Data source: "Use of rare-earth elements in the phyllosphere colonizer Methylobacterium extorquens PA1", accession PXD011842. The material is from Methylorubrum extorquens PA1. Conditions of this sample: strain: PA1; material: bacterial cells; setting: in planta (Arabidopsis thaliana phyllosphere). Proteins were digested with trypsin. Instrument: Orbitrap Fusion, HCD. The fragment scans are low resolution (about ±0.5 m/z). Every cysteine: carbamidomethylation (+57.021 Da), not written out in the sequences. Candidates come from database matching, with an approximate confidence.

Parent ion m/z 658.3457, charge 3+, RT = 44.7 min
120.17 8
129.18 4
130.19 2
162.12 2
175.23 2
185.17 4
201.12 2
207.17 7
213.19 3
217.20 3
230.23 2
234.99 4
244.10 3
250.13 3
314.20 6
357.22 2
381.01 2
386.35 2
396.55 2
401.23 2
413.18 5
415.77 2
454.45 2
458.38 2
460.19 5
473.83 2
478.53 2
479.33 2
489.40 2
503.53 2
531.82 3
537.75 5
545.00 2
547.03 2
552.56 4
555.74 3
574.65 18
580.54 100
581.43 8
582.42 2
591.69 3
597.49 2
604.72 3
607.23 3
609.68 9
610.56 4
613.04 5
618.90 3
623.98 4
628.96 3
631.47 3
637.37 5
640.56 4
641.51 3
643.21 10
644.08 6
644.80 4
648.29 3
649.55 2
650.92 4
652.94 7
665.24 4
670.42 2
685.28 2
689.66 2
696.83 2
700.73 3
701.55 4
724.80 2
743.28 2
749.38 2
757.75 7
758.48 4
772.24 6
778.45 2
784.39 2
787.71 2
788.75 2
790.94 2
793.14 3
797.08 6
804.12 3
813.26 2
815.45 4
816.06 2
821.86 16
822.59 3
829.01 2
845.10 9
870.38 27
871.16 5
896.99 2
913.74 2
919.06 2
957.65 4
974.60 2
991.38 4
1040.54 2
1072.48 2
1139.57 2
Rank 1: FSPGAIDGRDGENLRGALK (99%)
Chemical formula: C84H137N27O28 | Precursor mass error: +1.3 ppm | Bond coverage: 5 of 18 | Order taken from the database: F1-S2, P3-A5, I6-D7, G8-R9, G11-K19
Fragment annotation:
580.54  y17+++
870.38  y17++
574.65  y17-H2O+++ or y17-NH3+++
821.86  b16++ or y16++
643.21  y12++
609.68  y18+++ or b18+++
120.17  imm. F
207.17  a2
460.19  b5
234.99  b2
957.65  y9
1072.48  y10